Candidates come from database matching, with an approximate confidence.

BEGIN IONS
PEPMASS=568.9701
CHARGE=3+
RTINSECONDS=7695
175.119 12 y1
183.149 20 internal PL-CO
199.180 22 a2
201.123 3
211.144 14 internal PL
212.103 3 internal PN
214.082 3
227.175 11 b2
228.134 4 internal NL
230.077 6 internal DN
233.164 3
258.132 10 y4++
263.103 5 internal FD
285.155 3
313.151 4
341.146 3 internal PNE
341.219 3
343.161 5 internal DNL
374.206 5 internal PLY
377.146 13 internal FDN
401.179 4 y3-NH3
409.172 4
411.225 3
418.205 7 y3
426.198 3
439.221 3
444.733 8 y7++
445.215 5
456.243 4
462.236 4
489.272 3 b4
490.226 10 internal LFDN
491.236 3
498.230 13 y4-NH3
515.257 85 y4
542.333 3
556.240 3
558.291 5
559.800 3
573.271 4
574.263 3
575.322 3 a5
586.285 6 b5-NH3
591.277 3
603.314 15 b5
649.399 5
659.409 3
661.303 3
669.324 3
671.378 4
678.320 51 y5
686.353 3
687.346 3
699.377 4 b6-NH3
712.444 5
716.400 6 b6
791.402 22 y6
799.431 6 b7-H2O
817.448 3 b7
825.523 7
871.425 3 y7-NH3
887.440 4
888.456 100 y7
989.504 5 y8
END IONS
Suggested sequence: ILFDNLTPLYPNER
Est. probability: 0.99
PTMs: none
Formula: C79H121N19O23
Precursor error: +0.1 ppm
Bonds covered: 10 of 13
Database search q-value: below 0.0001
Source protein: Transcription termination factor Rho (rho, A0A1Z3NDS0)
Precursor neutral mass: 1703.888 Da
Order not fixed by the main ion series: F3-D4, N12-E13

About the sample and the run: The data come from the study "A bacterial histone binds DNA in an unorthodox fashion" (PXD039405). Protease used: trypsin. Fragmentation was carried out by HCD.